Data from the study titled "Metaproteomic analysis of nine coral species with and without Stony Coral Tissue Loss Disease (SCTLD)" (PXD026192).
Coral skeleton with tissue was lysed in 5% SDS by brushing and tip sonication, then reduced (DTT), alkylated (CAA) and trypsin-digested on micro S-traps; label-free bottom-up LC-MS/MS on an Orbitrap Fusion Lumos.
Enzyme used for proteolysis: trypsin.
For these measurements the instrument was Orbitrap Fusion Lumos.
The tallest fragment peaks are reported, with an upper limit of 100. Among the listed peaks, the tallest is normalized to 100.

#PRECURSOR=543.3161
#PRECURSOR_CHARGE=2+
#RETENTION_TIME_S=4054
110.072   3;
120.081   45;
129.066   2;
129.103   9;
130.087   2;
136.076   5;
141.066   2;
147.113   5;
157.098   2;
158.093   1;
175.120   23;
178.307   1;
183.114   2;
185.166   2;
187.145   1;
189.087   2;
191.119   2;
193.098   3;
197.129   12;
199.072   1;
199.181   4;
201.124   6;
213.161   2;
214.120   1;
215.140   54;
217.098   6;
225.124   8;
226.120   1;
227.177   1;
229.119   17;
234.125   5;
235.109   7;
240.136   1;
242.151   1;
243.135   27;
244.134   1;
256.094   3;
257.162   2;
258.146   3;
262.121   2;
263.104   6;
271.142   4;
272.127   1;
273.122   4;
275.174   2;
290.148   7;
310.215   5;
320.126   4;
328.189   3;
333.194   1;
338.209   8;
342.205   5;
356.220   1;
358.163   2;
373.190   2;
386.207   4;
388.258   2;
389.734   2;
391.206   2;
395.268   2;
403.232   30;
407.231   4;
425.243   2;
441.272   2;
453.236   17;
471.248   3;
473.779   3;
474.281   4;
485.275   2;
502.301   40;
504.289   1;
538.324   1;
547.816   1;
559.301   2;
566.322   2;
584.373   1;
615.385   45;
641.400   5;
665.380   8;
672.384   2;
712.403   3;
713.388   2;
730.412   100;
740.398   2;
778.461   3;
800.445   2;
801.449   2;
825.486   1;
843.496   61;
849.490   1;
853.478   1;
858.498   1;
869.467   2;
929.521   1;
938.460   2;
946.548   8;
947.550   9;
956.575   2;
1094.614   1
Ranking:
* ELIDIVLDR (tentative, 50%)
* EIIDLVLDR (tentative, 50%)
I/L variants: identical fragment masses.
Precursor neutral mass: 1084.618 Da
Annotation for the leading candidate: y6 730.412; y7 843.496; a2 215.140; y5 615.385; y4 502.301; y3 403.232; b2 243.135; y1 175.120; internal-ID 229.119; b4-H2O 453.236; b2-H2O 225.124; b3-H2O 338.209; y2 290.148; internal-ID-CO 201.124; internal-LID 342.205; y3-NH3 386.207; internal-LI-CO 199.181; y2-NH3 273.122; internal-DIV 328.189; y6-H2O 712.403; b4 471.248; y8 956.575; internal-IV 213.161; internal-IV-CO 185.166; internal-IDIV 441.272; b5-H2O 566.322; y6-NH3 713.388; y4-NH3 485.275; y1-NH3 158.093; y7-H2O 825.486; b3 356.220; internal-LI 227.177